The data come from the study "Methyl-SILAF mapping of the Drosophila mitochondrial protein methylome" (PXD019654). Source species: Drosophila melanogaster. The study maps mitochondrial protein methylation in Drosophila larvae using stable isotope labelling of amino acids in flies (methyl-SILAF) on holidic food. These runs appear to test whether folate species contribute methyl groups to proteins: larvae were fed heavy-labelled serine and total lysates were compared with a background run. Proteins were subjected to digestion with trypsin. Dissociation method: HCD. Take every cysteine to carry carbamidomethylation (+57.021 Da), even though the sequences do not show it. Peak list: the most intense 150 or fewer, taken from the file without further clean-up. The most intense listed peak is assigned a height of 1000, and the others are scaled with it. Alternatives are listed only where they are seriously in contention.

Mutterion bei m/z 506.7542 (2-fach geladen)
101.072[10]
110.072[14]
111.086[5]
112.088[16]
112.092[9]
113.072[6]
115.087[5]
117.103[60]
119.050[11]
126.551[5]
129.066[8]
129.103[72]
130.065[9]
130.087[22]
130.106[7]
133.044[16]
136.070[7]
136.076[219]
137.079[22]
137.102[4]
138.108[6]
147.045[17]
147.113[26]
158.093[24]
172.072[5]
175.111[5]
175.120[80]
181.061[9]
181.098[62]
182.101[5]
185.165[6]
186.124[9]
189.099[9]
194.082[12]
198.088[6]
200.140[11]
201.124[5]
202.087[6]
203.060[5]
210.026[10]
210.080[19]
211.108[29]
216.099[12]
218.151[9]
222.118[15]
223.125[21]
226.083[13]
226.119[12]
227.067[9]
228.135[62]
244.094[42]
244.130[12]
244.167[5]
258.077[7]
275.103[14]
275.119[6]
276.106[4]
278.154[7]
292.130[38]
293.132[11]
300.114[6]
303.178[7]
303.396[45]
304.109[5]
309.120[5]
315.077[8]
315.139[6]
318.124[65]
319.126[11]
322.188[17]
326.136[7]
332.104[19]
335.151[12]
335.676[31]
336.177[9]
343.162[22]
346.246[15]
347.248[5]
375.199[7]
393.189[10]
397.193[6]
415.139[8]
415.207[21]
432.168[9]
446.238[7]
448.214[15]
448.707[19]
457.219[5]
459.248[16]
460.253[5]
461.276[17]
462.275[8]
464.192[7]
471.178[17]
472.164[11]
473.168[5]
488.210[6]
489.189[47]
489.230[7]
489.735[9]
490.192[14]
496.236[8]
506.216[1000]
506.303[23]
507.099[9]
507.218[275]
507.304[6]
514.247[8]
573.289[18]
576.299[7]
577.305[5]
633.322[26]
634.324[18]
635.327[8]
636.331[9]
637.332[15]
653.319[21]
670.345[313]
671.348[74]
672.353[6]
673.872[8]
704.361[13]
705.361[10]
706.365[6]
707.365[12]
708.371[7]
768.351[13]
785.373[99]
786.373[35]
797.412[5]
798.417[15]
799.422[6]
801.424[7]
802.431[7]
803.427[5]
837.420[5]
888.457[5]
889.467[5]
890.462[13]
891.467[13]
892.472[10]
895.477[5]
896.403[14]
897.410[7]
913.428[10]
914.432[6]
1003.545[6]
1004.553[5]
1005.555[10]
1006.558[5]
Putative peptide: VQDPNHFR
Confidence: very high
Error: +5.2 ppm | Explained intensity: 26% | Backbone bonds with an ion: 7 of 7 | Source protein: glycerol kinase (Gk2, Q961K9) | Stretches of unproven order: none
Peak identities: 101.07 = immonium Q; 110.07 = immonium H; 112.09 = immonium R-17; 158.09 = y1-17; 175.12 = y1; 200.14 = a2; 211.11 = b2-17; 228.14 = b2; 322.19 = y2; 326.14 = b3-17; 335.68 = y5^2+; 336.18 = y5^2+ iso1; 343.16 = b3; 393.19 = y6^2+; 448.21 = y7-18^2+; 448.71 = y7-17^2+; 457.22 = y7^2+; 459.25 = y3; 460.25 = y3 iso1; 464.19 = int. DPNH; 496.24 = int. PNHF; 573.29 = y4; 653.32 = y5-17; 670.35 = y5; 671.35 = y5 iso1; 672.35 = y5 iso2; 768.35 = y6-17; 785.37 = y6; 786.37 = y6 iso1; 896.40 = y7-17; 897.41 = y7-17 iso1; 913.43 = y7; 914.43 = y7 iso1